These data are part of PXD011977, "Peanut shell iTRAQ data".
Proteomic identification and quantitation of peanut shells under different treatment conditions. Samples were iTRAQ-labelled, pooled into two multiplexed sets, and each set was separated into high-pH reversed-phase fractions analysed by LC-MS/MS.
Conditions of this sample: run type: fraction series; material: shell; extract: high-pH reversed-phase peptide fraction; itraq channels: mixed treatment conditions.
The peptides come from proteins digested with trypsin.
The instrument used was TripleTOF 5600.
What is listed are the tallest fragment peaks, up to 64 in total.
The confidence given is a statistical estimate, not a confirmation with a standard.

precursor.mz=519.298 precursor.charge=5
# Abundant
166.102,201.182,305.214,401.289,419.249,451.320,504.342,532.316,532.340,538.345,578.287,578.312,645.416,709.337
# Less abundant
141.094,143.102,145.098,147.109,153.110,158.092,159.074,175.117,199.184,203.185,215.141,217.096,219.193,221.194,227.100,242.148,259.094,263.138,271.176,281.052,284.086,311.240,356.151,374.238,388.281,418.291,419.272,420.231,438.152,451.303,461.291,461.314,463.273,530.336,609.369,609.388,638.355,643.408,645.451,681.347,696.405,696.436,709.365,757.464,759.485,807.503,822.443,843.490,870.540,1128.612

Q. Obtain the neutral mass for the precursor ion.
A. 2591.454 Da, obtained as 5 × (m/z − 1.00728).

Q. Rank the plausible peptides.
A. (itraq8)-SADMLLK(itraq8)PEELNLELIR, 99%

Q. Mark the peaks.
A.
175.117 y1
401.289 y3
530.336 y4
643.408 y5
757.464 y6
870.540 y7
1128.612 y9
463.273 b2
578.312 b3
709.337 b4
822.443 b5
158.092 y1-NH3
271.176 y2-NH3
305.214 tag ion

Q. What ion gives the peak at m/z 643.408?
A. The peak at m/z 643.408 is the ion y5, which here means the last 5 residues (LELIR), charge 1+.

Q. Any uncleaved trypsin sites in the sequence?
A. No.

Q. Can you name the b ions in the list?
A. b2, b3, b4 and b5.

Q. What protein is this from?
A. fructokinase (Ahy_B08g094306, A0A444Y8R8), residues 121 to 137; it is shared, with other genes numbering 2.